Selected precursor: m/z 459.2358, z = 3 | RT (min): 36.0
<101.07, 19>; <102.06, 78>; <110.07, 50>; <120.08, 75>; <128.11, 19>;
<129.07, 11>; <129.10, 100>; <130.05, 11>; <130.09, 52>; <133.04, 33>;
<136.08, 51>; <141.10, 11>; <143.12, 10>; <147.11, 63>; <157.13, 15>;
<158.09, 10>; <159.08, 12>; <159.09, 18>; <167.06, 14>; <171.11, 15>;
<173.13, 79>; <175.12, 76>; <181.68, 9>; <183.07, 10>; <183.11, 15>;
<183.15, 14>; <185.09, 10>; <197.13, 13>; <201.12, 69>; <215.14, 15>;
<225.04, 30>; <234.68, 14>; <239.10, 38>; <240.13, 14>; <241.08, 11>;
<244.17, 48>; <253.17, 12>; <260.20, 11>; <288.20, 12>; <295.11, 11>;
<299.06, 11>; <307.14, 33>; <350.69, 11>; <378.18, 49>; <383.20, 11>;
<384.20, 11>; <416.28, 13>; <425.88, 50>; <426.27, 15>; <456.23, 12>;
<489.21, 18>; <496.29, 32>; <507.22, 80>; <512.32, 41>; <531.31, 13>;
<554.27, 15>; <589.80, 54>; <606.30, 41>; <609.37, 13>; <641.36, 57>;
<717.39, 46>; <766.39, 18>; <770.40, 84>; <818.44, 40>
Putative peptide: LRLEEEVEAC[+57.0215]K (confidence 0.50); else LRIEEEVEAC[+57.0215]K (confidence 0.50)
Assignments, taking the likeliest candidate:
* 147.11 = y1+
* 307.14 = y2+
* 378.18 = y3+
* 507.22 = y4+
* 606.30 = y5+
* 512.32 = b4+
* 641.36 = b5+
* 770.40 = b6+
* 129.10 = y1-H2O+
* 130.09 = y1-NH3+
* 489.21 = y4-H2O+
* 253.17 = b2-NH3+
* 102.06 = imm(E)
* 133.04 = imm(C(cam))

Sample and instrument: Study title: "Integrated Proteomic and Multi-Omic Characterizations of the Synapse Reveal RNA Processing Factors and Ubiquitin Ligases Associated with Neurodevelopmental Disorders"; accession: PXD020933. Organisms in this study: Homo sapiens and Mus musculus. PSD fractionation (sucrose/Triton/deoxycholate) or antibody immunoprecipitation from cortex lysate; SDS-PAGE, gel slices trypsin-digested, peptides extracted, stage-tip desalting; nanoLC (EASY-nLC1200) on Q Exactive Plus Orbitrap. Recorded for this sample: material: fetal cortex; time: third trimester; extract: postsynaptic density fraction. The peptides result from digestion with trypsin. Fragmentation: HCD.